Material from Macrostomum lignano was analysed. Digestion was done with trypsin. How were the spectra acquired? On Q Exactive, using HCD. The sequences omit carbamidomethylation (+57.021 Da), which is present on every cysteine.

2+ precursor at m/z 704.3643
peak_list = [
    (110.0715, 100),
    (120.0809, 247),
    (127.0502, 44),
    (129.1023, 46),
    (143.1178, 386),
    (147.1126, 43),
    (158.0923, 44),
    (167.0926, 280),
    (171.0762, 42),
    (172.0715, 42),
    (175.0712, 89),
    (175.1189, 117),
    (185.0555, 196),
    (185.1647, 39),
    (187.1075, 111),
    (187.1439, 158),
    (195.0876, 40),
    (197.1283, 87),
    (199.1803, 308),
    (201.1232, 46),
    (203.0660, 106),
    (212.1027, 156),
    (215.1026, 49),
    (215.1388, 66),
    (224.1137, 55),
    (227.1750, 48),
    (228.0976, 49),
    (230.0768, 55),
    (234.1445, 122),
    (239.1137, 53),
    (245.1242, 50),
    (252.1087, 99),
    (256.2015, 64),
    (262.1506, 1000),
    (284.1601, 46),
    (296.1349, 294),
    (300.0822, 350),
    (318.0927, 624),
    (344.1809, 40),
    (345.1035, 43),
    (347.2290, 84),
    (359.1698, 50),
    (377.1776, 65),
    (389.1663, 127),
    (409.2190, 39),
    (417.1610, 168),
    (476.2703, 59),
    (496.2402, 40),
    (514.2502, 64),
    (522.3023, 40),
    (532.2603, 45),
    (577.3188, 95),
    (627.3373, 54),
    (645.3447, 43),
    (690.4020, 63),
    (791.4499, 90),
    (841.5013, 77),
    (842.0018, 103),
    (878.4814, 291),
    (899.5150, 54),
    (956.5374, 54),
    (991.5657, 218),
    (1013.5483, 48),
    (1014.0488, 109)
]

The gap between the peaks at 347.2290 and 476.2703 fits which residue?
Here the gap is 129.0413, a match for glutamate (E) with its residue mass of 129.0426.

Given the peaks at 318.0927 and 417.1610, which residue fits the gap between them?
Delta = 99.0683; match: valine (V) (residue mass 99.0684).

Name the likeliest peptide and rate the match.
DSDVLSTLTEISK, probability 0.99

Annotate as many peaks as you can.
y1-H2O = 129.1023 | y1 = 147.1126 | a2 = 175.0712 | b2-H2O = 185.0555 | b2 = 203.0660 | y2 = 234.1445 | b3-H2O = 300.0822 | b3 = 318.0927 | int(LTE) = 344.1809 | y3 = 347.2290 | a4 = 389.1663 | b4 = 417.1610 | y4 = 476.2703 | y5 = 577.3188 | y6 = 690.4020 | y7 = 791.4499 | y8 = 878.4814 | y9 = 991.5657

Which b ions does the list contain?
b2, b3 and b4.

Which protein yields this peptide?
VWFA domain-containing protein (A0A1I8FZQ7), residues 128 to 140; it is shared, with other genes numbering 4.

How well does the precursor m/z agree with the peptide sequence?
Theoretical m/z 704.3643; mass error 0.0 ppm.

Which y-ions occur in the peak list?
y1, y2, y3, y4, y5, y6, y7, y8 and y9.